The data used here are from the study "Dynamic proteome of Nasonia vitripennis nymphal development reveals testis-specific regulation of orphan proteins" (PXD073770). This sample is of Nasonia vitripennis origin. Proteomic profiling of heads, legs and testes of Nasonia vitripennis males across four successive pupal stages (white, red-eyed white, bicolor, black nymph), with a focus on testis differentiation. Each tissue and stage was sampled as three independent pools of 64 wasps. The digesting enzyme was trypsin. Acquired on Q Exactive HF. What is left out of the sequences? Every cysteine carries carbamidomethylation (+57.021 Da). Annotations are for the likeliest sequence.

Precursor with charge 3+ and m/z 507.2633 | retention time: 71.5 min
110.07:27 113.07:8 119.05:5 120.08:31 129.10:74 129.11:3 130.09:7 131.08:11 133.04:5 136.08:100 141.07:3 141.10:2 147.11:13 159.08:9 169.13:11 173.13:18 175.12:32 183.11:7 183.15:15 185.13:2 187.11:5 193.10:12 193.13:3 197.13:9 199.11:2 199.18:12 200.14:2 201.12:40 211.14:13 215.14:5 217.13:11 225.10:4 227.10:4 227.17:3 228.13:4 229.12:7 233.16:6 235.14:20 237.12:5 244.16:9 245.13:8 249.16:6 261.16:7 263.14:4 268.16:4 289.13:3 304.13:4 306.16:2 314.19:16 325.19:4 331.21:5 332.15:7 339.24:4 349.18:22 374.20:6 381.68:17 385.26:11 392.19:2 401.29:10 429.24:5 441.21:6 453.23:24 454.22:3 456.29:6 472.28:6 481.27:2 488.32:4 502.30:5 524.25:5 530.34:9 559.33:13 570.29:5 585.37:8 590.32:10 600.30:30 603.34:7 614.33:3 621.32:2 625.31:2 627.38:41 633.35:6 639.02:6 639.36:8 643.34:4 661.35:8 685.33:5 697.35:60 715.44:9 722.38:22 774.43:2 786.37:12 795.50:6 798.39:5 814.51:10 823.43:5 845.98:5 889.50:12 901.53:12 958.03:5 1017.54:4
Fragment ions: F immonium = 120.08; R immonium = 129.11; Y immonium = 136.08; y1+ = 175.12; a2+ = 193.10; y2-NH3+ = 289.13; y2+ = 306.16; int(KPL) = 339.24; y5++ = 349.18; int(PLY) = 374.20; int(PFF) = 392.19; y3+ = 453.23; int(YKPL) = 502.30; b5+ = 559.33; y4+ = 600.30; y5+ = 697.35; b6+ = 722.38; y6+ = 798.39; b7+ = 823.43
Sequence: GYKPLYTPFFMR, 99%
Monoisotopic mass: 1518.7693 Da | Precursor mass error: -0.8 ppm | Intensity explained: 35% | Bonds covered: 7 of 11 | Observed mass: 1518.768 Da | Residues the ladder does not order: G1-L5